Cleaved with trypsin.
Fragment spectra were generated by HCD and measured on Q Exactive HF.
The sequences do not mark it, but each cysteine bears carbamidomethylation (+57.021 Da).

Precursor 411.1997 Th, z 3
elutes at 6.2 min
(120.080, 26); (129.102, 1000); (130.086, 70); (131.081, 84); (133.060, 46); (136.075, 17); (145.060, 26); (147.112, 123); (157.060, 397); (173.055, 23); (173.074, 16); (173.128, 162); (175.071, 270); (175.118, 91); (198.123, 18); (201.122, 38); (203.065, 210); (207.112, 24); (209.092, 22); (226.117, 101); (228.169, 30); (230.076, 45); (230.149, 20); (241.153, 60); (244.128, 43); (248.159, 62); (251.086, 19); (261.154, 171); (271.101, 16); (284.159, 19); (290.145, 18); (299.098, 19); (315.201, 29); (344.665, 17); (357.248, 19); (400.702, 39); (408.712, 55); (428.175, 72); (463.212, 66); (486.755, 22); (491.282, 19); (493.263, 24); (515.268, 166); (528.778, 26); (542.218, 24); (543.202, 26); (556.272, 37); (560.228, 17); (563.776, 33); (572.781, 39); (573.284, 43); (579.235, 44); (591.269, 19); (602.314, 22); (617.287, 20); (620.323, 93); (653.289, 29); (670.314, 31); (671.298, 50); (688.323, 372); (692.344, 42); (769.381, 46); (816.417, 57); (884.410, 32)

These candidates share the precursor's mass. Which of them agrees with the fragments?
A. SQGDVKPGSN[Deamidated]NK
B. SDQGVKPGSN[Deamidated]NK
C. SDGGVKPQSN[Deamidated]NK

C, SDGGVKPQSN[Deamidated]NK. The matched b and y ions number 7 for A, 9 for B and 14 for C.

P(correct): 95%
Marked peaks:
  147.112 y1
  261.154 y2
  131.081 y2^2+
  463.212 y4
  591.269 y5
  688.323 y6
  344.665 y6^2+
  816.417 y7
  408.712 y7^2+
  486.755 y9^2+
  515.268 y10^2+
  572.781 y11^2+
  203.065 b2
  769.381 b8
  129.102 y1-H2O
  130.086 y1-NH3
  244.128 y2-NH3
  670.314 y6-H2O
  671.298 y6-NH3
  563.776 y11-H2O^2+
  299.098 b4-H2O
  175.071 a2
  230.076 internal DGG
  428.175 internal PQSN[Deamidated]
  542.218 internal PQSN[Deamidated]N
  573.284 y11^2+ 13C